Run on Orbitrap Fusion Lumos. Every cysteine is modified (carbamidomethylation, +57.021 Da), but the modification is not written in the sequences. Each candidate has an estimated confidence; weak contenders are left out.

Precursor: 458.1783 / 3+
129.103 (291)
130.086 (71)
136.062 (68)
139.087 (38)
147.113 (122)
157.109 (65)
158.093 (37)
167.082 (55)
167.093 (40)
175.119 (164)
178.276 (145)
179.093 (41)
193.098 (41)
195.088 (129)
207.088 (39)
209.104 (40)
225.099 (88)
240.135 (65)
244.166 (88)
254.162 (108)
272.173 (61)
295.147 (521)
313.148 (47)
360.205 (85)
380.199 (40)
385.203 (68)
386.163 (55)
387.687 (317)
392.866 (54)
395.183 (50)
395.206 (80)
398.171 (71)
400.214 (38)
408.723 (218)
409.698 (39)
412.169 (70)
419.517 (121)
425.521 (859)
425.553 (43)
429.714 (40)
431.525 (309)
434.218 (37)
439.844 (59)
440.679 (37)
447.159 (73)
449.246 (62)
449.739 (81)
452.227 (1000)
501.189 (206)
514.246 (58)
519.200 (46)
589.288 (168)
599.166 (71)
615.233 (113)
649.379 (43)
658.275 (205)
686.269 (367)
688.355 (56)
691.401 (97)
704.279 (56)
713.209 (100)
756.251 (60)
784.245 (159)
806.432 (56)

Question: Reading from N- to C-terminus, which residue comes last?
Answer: Arginine (R)

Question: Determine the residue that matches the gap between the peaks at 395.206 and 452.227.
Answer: Gap: 57.021 | Match: glycine (G) | Residue mass: 57.021

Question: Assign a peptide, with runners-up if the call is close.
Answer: RCS[+79.9663]DGGAHGYGR
Confidence: 0.99
Competing matches: none

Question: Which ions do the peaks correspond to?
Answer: y1-H2O = 157.109; y1-NH3 = 158.093; internal-HG-CO = 167.093; y1 = 175.119; internal-HG = 195.088; internal-AH = 209.104; y5++ = 295.147; b3-H3PO4 = 386.163; y8++ = 387.687; y3 = 395.206; b8-H3PO4++ = 412.169; p-H3PO4+++ = 425.521; y4-H2O = 434.218; b9-H3PO4++ = 440.679; y4 = 452.227; b4-H3PO4 = 501.189; y5 = 589.288; b4 = 599.166; b6-H3PO4 = 615.233; b7-H3PO4 = 686.269; b6 = 713.209; a7 = 756.251; b7 = 784.245

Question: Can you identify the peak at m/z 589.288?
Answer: Peak m/z 589.288 -> y5: the last 5 residues (HGYGR), charge 1+.